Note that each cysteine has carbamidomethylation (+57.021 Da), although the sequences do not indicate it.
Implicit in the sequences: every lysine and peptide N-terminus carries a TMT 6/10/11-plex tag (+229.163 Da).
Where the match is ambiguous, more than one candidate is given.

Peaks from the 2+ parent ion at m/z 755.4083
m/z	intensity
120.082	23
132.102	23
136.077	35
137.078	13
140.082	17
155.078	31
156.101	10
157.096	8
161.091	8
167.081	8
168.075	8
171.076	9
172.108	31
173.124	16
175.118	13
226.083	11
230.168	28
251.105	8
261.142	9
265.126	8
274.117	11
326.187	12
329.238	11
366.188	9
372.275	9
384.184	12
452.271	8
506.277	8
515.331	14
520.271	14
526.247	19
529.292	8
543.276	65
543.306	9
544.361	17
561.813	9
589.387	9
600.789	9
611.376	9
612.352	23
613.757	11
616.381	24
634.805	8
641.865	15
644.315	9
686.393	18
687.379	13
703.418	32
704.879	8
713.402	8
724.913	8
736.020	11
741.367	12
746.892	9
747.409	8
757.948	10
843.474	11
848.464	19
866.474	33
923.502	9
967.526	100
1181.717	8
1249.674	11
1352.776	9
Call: SVVTSYTPGQEL - very likely, 90%
PTMs: only the fixed ones
Elemental formula: C64[13C]4H109N14[15N]O23
Theoretical neutral mass: 1508.7925 Da
Mass error: +6.3 ppm
Share of listed intensity explained: 44%
Measured neutral mass: 1508.802 Da
Termini: one end was not made by the enzyme
Order not fixed by the main ion series: S1-V3, P8-Q10
Explained peaks: b(7) (967.53), y(5) (543.28), imm Y (136.08), b(6) (866.47), b(5) (703.42), whole tag (230.17), b(4) (616.38), y(1) (132.10), y(5)-NH3 (526.25), b(6)-H2O (848.46), b(3) (515.33), int. TPGQ (384.18), b(10) (1249.67), y(6) (644.32), y(2) (261.14), p-NH3 2+ (746.89)

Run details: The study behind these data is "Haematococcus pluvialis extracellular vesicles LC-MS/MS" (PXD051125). Recorded for this sample: organism: Haematococcus pluvialis; material: extracellular vesicles from culture medium; treatment: high light (350 µmol/m2/s) and sodium acetate (45 mM) stress; extract: exosome protein extraction kit, tryptic peptides; method: TMT labelling, HPLC fractionation, LC-MS/MS. The enzyme used for digestion was trypsin.